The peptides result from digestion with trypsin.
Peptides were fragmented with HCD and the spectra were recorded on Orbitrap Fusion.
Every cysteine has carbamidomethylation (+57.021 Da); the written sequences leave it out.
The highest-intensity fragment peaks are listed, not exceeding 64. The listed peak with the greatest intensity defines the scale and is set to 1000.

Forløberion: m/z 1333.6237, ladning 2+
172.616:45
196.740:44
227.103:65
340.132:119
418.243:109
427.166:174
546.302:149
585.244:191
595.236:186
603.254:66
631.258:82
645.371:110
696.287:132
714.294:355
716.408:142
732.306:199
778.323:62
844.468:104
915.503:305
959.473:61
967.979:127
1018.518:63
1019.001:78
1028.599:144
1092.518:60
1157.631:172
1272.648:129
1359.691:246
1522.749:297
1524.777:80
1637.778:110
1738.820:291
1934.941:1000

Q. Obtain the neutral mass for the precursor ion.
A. It is 2665.233 Da, since (m/z − 1.00728) × 2 gives that value.

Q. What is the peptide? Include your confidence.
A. EPMSWTPVTDYSDEIAQAVQTAAR
Probability correct: 0.99
Alternatives: none

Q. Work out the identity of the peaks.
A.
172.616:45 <none>
196.740:44 <none>
227.103:65 <b2>
340.132:119 <b3-H2O>
418.243:109 <y4>
427.166:174 <b4-H2O>
546.302:149 <y5>
585.244:191 <none>
595.236:186 <none>
603.254:66 <none>
631.258:82 <b5>
645.371:110 <y6>
696.287:132 <none>
714.294:355 <b6-H2O>
716.408:142 <y7>
732.306:199 <b6>
778.323:62 <none>
844.468:104 <y8>
915.503:305 <y9>
959.473:61 <y18-NH3++>
967.979:127 <y18++>
1018.518:63 <none>
1019.001:78 <none>
1028.599:144 <y10>
1092.518:60 <none>
1157.631:172 <y11>
1272.648:129 <y12>
1359.691:246 <y13>
1522.749:297 <y14>
1524.777:80 <none>
1637.778:110 <y15>
1738.820:291 <y16>
1934.941:1000 <y18>

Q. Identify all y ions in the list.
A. y4, y5, y6, y7, y8, y9, y10, y11, y12, y13, y14, y15, y16 and y18.

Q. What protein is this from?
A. Polyribonucleotide nucleotidyltransferase (pnp, A0A0D8FYI0), residues 250 to 273.

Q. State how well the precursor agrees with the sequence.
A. A theoretical m/z of 1333.6238 puts the error at -0.1 ppm.